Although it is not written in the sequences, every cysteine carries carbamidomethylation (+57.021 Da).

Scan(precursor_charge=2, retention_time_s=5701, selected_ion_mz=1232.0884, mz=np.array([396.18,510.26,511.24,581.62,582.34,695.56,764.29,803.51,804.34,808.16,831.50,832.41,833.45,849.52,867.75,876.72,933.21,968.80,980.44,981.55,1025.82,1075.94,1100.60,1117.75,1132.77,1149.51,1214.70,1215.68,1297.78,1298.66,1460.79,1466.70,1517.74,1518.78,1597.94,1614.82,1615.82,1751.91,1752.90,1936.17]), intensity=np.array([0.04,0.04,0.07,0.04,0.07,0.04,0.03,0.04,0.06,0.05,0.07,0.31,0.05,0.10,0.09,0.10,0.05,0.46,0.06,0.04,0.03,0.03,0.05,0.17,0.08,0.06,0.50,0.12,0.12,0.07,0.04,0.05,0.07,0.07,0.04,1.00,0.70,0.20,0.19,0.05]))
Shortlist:
#1 QANVDAIHPGYGFLSENEQFAR [high, 99%]
Calculated mass: 2462.1615 Da | Intensity explained: 80% | Protein: Pyruvate carboxylase (pycA, A0A0H3JRU9) | Protein's organism: Staphylococcus aureus | Observed mass: 2462.162 Da
Assigned peaks:
1614.82: y14
1615.82: y14 isotope
968.80: y17²⁺
832.41: b8-NH3
1751.91: y15
1752.90: y15 isotope
1297.78: y11
849.52: b8
876.72: y15²⁺
867.75: y15-H2O²⁺
1132.77: y20²⁺
511.24: b5-NH3
831.50: b8-H2O
1518.78: y13 isotope
1517.74: y13
582.34: b6-NH3
1298.66: y11 isotope
1149.51: b11-NH3
980.44: y8
833.45: b8-NH3 isotope
1936.17: y17
933.21: y16²⁺
1466.70: b14-NH3
808.16: y14²⁺
1597.94: y14-NH3
695.56: b7-NH3
510.26: b5-H2O
396.18: b4-NH3
1460.79: y12
981.55: y8 isotope

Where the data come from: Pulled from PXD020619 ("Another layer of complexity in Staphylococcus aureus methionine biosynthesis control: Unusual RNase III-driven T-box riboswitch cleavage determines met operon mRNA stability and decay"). The specimen is from Staphylococcus aureus subsp. aureus str. Newman. Proteins were proteolysed with trypsin. Fragment ions were generated by CID. Fragment tolerance: 0.5 m/z.